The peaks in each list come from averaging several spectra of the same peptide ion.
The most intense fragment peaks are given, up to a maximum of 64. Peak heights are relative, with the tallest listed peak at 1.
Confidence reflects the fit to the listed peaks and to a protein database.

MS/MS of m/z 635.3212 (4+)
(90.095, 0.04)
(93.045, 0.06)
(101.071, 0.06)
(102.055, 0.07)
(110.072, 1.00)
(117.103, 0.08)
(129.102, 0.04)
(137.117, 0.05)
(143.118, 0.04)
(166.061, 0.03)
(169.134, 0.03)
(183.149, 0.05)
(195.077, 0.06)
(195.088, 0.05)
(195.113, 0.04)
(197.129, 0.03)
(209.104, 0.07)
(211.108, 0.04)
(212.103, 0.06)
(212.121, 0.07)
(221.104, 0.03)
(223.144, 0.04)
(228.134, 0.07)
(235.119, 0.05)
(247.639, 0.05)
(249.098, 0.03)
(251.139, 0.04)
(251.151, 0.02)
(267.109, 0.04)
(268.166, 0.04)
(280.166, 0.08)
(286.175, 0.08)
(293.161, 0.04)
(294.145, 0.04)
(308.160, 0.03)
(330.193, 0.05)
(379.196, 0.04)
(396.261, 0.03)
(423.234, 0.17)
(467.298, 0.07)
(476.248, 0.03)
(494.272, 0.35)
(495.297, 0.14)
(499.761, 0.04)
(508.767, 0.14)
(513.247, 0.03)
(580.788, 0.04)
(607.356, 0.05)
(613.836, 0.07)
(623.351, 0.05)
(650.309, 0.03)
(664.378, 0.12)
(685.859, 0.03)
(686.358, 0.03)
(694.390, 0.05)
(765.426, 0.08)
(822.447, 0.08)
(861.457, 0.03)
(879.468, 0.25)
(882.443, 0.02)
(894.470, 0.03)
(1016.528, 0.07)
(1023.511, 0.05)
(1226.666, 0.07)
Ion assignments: 110.072 -> H immonium; 102.055 -> E immonium; 228.134 -> b2+; 101.071 -> Q immonium; 694.390 -> y5-NH3+; 211.108 -> b2-NH3+
Proposed sequence: VQMLAQAAEEHPLHGGTGIAH[+57.0215]TR[+57.0215]
Probability correct: 0.15
Runners-up: VQM[+57.0215]LAQAAEEHPLHGGTGIAHTR[+57.0215] (0.15); VQMLAQAAEEHPLH[+57.0215]GGTGIAHTR[+57.0215] (0.15); VQMLAQAAEEH[+57.0215]PLHGGTGIAHTR[+57.0215] (0.10)
These differ only in where the modification sits.

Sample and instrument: Sample source (organism): Escherichia coli. Fragmentation used: HCD.